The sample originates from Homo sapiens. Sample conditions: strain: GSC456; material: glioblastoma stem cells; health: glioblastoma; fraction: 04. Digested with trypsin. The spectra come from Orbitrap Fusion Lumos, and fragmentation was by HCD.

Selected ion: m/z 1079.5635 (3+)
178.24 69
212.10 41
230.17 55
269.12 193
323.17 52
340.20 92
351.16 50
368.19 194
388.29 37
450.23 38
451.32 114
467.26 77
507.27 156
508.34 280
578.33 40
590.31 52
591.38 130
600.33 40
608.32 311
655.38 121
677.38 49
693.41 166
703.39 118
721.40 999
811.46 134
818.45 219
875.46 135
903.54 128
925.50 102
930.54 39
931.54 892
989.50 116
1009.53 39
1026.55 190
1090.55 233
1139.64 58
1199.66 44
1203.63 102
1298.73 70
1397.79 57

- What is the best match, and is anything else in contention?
  (tmtpro)-SDTIPIPNGVVTNNSGYITNGYM(ox)GK(tmtpro)
Probability correct: 99%

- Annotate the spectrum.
  212.10  int. PN
269.12  int. PNG
368.19  int. PNGV
451.32  y1
467.26  int. PNGVV
507.27  b2
508.34  y2
578.33  int. PIPNGV
590.31  b3-18
591.38  y3-64
608.32  b3
655.38  y3
693.41  a4
703.39  b4-18
721.40  b4
811.46  y5-64
818.45  b5
875.46  y5
903.54  a6
925.50  y6-64
931.54  b6
989.50  y6
1026.55  y7-64
1090.55  y7
1139.64  y8-64
1199.66  b9
1203.63  y8
1298.73  b10
1397.79  b11

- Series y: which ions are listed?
  y1, y2, y3, y5, y6, y7 and y8.

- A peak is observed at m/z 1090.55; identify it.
  m/z 1090.55 = y7; the last 7 residues (TNGYMGK), charge 1+.

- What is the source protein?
  FMR1-interacting protein NUFIP2 (NUFIP2, Q7Z417), residues 181 to 205.

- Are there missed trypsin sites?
  No, none.